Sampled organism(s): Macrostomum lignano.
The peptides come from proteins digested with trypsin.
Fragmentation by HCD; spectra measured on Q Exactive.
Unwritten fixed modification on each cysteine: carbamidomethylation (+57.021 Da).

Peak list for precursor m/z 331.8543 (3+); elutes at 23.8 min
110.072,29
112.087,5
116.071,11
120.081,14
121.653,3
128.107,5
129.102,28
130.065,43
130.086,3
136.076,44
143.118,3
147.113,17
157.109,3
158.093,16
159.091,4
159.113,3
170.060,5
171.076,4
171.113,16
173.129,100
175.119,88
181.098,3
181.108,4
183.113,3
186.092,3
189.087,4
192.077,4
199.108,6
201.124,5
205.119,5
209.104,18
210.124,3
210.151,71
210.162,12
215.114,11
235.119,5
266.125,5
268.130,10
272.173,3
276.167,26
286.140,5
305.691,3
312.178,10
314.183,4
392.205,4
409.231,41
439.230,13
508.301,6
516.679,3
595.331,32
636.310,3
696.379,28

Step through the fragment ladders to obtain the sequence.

Neutral mass 992.541 Da (precursor m/z 331.8543, 3+).

Take water plus a proton (19.018) as the start and read the y series from the C-terminus:
y1 175.119: +156.101 = R
y2 312.178: +137.059 = H
y3 409.231: +97.053 = P
y4 508.301: +99.070 = V
y5 595.331: +87.030 = S
y6 696.379: +101.048 = T
Beyond the last y ion, up to the whole peptide (MH+): 297.17 = residues not identified by this step

Together the steps give (297.17 Da)TSVPHR, with each open stretch written as its mass.

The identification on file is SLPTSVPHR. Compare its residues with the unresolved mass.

297.17 Da is SLP, whose residues add up to 297.169.
Whole peptide: calculated 992.540 Da, measured 992.541.

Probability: 0.99
Peak labels: imm. H = 110.072, imm. R-NH3 = 112.087, y1-H2O = 157.109, y1-NH3 = 158.093, internal TS-H2O = 171.076, internal PT-CO = 171.113, a2 = 173.129, y1 = 175.119, internal PT-H2O = 181.098, b2-H2O = 183.113, internal TS = 189.087, internal PT = 199.108, b2 = 201.124, y3++ = 205.119, internal PH = 235.119, internal PTS-H2O = 268.130, internal PTS = 286.140, y2 = 312.178, y3-NH3 = 392.205, y3 = 409.231, y4 = 508.301, y5 = 595.331, y6 = 696.379